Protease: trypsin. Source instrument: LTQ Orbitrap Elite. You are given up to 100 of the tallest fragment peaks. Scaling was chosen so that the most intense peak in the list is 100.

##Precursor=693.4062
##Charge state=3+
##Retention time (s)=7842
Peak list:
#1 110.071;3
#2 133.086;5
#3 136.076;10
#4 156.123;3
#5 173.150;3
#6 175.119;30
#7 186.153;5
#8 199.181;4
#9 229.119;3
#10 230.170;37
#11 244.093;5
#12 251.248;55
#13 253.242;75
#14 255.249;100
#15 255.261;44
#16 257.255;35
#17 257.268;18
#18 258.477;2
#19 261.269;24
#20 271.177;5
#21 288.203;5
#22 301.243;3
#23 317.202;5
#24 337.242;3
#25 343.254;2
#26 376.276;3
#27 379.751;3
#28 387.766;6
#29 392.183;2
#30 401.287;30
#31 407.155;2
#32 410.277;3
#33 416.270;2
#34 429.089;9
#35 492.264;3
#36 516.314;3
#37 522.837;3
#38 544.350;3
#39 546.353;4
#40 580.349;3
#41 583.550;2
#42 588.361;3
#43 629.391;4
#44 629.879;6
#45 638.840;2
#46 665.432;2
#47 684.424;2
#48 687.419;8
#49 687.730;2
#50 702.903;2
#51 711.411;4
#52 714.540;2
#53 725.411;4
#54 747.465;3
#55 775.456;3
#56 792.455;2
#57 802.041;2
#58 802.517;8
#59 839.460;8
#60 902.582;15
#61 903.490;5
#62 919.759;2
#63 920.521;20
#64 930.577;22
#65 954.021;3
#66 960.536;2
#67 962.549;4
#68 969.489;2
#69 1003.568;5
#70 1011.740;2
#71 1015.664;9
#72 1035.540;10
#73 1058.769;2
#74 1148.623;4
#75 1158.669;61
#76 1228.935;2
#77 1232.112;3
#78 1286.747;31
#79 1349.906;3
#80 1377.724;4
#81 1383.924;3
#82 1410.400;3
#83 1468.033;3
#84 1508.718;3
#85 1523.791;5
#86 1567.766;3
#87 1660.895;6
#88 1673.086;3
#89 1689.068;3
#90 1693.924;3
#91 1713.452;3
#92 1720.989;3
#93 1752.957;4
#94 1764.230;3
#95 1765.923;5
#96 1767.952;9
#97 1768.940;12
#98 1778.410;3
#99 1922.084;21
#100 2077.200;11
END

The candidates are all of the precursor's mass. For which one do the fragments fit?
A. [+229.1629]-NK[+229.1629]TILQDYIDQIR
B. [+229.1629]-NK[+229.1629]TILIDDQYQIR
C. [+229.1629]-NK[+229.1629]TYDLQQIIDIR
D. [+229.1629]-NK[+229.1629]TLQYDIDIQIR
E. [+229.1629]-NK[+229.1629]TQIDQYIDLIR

[+229.1629]-NK[+229.1629]TQIDQYIDLIR, choice E. Matches (b and y ions) = 5 for A, 5 for B, 8 for C, 6 for D and 17 for E.

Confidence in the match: 0.99
Assigned peaks:
1158.669,b6+
230.170,intact tag
1286.747,b7+
175.119,y1+
401.287,y3+
930.577,b4+
920.521,y7+
902.582,a4+
1035.540,y8+
136.076,imm. Y
839.460,b10++
802.517,b3+
1660.895,b10-NH3+
288.203,y2+
271.177,y2-NH3+
903.490,y7-NH3+
629.391,y5+
725.411,b8++
1148.623,y9+
1377.724,y11+
516.314,y4+
392.183,internal-YID
792.455,y6+
687.730,p-NH3+++
407.155,internal-DQY
638.840,y10++